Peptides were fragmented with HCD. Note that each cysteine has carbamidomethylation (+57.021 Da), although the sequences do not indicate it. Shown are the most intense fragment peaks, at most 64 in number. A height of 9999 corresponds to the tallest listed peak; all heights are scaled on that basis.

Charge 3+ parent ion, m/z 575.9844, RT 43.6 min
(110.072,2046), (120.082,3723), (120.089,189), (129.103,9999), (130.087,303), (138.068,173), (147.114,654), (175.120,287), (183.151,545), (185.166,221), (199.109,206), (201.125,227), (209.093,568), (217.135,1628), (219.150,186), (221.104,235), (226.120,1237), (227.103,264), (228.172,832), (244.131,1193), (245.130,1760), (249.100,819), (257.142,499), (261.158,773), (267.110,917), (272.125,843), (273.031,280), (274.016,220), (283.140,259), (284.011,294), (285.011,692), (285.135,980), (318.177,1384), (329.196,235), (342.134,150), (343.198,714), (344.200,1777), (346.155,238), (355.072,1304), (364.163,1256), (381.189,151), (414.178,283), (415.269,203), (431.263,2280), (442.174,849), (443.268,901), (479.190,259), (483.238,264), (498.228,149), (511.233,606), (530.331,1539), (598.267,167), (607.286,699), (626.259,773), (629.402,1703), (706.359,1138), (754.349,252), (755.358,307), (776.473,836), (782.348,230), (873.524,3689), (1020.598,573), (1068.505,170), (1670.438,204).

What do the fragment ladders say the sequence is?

Precursor: m/z 575.9844; charge: 3+; neutral mass: 1724.931 Da.

Reading the y ions from the C-terminus, with water plus a proton (19.018) as the start:
y1 147.114: +128.096 = K
y2 261.158: +114.044 = N
y3 318.177: +57.019 = G
y4 431.263: +113.086 = L/I
y5 530.331: +99.068 = V
y6 629.402: +99.071 = V
y7 776.473: +147.071 = F
y8 873.524: +97.051 = P
y9 1020.598: +147.074 = F
From the final y ion to the whole peptide (MH+): 705.34 = a gap (residues unknown)

Series: b; read from: N-terminus; start: a proton (1.007):
b2 228.172: +227.165 = a gap consistent with K + V
b3 343.198: +115.026 = D
b 706.359: +363.161 = a gap (residues unknown)

Putting the steps together: [gap 227.165]D[gap 363.161]FPFVVLGNK. This is not a full sequence. L = Leu or Ile.

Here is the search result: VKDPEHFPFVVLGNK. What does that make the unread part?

VK weighs 227.163, for the gap of 227.165.
PEH weighs 363.154, for the gap of 363.161.
Calculated mass 1724.925 Da; observed 1724.931 Da.

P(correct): 99%
Fragment annotation: 129.103 (y1-H2O), 120.082 (Imm-F), 873.524 (y8), 431.263 (y4), 110.072 (Imm-H), 344.200 (internal-PFV), 245.130 (internal-FP), 629.402 (y6), 217.135 (internal-FP-CO), 530.331 (y5), 318.177 (y3), 364.163 (internal-PEH), 244.131 (y2-NH3), 706.359 (b6), 285.135 (internal-HF), 267.110 (internal-EH), 443.268 (internal-PFVV), 776.473 (y7), 228.172 (b2), 249.100 (internal-EH-H2O), 261.158 (y2), 343.198 (b3), 147.114 (y1), 511.233 (internal-PEHF), 1020.598 (y9), 209.093 (internal-PE-H2O), 257.142 (internal-HF-CO), 755.358 (internal-PEHFPF), 130.087 (y1-NH3), 414.178 (internal-EHF), 227.103 (internal-PE), 479.190 (internal-DPEH), 346.155 (internal-PEH-H2O), 199.109 (internal-PE-CO), 342.134 (internal-DPE)